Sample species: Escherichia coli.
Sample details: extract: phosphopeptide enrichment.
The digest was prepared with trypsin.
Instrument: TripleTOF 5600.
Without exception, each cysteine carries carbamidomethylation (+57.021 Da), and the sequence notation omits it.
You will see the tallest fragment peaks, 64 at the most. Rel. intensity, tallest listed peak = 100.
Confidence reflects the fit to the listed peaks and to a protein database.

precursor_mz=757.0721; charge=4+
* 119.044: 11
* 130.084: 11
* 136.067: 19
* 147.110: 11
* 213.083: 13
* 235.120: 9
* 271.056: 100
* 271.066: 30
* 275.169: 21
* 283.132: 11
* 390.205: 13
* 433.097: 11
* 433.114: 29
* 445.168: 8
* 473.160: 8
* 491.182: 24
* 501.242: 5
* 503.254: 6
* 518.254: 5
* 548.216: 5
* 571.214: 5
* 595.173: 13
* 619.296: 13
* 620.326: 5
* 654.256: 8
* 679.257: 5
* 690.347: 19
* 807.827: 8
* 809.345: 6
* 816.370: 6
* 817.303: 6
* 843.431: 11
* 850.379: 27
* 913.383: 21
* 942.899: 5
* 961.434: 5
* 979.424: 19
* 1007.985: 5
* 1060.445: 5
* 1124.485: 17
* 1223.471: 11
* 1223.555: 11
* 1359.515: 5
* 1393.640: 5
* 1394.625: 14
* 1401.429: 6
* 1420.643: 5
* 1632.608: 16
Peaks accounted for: 275.169 = y3; 390.205 = y4; 518.254 = y5; 619.296 = y6; 690.347 = y7; 850.379 = y8; 979.424 = y9; 843.431 = b7; 501.242 = b9++; 1393.640 = b12; 130.084 = y1-NH3; 1124.485 = y10-H2O; 807.827 = y14-H2O++; 491.182 = YDPD internal
Top candidate: AVYFPHQASNYDPDYDYECATQDGAK (90%)
Modified residues: only the fixed ones
Calculated mass: 3024.2508 Da
Matched intensity: 31%
Backbone bonds with an ion: 10 of 25
Measured neutral mass: 3024.259 Da